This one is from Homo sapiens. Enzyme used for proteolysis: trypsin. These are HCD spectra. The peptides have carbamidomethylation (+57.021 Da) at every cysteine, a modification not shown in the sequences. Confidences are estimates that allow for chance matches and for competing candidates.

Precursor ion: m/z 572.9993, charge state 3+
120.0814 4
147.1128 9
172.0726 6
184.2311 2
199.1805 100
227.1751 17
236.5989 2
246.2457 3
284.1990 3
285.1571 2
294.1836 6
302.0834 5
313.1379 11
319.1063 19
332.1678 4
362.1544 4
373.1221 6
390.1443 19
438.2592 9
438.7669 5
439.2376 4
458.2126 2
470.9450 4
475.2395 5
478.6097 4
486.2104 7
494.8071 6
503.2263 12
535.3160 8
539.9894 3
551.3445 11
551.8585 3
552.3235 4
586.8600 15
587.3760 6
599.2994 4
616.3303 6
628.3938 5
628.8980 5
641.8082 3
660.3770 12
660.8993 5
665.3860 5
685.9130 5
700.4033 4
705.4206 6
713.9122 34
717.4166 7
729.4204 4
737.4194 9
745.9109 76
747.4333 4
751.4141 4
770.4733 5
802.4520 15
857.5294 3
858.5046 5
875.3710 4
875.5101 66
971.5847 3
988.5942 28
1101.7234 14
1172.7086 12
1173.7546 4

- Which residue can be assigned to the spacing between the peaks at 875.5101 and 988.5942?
  With a residue mass of 113.0841, leucine or isoleucine (L/I) matches the gap of 113.0841.

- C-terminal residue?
  Lysine, K.

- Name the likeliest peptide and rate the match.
  LIGNM(ox)ALLPIRSQFK - 0.99

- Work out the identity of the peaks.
    120.0814 F immonium
  147.1128 y1
  172.0726 int. GN
  199.1805 a2
  227.1751 b2
  284.1990 b3
  285.1571 int. IGN
  294.1836 y2
  319.1063 int. GNM(ox)
  390.1443 int. GNM(ox)A
  438.2592 y7^2
  494.8071 y8^2
  551.3445 y9^2
  586.8600 y10^2
  660.3770 y11^2
  713.9122 y13-CH4SO^2
  745.9109 y13^2
  802.4520 y14^2
  875.5101 y7
  988.5942 y8
  1172.7086 y10

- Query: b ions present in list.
  b2 and b3.

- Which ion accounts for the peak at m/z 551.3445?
  The peak at m/z 551.3445 comes from y9^2, that is, the last 9 residues (LLPIRSQFK), charge 2+.

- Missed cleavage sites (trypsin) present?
  1, C-terminal to R11.

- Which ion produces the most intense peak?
  At m/z 199.1805 the ion is a2, which denotes the first 2 residues (LI), charge 1+, minus CO.